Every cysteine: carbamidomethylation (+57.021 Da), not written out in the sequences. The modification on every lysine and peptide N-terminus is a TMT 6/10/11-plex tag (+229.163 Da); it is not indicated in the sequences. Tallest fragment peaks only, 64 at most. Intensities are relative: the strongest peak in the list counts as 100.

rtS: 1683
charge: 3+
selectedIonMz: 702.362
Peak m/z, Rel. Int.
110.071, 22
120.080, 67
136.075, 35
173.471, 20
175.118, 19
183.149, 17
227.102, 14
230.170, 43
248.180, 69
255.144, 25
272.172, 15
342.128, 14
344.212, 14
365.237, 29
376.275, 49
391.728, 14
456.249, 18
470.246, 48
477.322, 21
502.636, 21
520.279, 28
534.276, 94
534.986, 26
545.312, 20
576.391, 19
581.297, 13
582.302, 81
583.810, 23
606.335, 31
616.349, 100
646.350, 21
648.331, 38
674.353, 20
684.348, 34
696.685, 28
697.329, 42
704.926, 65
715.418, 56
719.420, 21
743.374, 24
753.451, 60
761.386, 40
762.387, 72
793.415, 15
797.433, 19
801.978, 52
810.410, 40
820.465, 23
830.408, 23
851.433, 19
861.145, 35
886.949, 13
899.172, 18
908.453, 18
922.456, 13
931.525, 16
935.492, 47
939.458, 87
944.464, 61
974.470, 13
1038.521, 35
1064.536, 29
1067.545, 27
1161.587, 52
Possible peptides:
#1 RGGYFEQVEIDFYPR (0.99)
Mods: only the fixed ones; Molecular formula: C95[13C]4H142N23[15N]O27; Calculated mass: 2104.0581 Da; Intensity explained: 41%; Bonds covered: 8 of 14; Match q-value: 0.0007; From protein: Methyltransferase-like protein (CTHT_0058360, G0SCT5); Residues the ladder does not order: R1-E6, F12-Y13
Fragment matches: imm(F) 120.080; imm(Y) 136.075; y1 175.118; tag ion 230.170; y2-NH3 255.144; y2 272.172; b6++ 470.246; b7++ 534.276; y4 582.302; b8++ 583.810; b4-NH3 646.350; b9++ 648.331; p-NH3+++ 696.685; y5 697.329; b11++ 762.387; b5-NH3 793.415; y6 810.410; b13-H2O++ 908.453; b6-NH3 922.456; y7 939.458; y8 1038.521; b7 1067.545

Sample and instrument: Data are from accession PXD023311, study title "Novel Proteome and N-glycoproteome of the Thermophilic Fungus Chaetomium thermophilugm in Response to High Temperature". Taxon: Thermochaetoides thermophila. Sample details: strain: CGMCC 3.17990; material: mycelium; medium: CCM medium; time: 3 days growth; temperature: 30, 50 and 55 °C mixed in one TMT set; fraction: 5. The enzyme used for digestion was trypsin. Precursors were fragmented using HCD; instrument: Q Exactive Plus.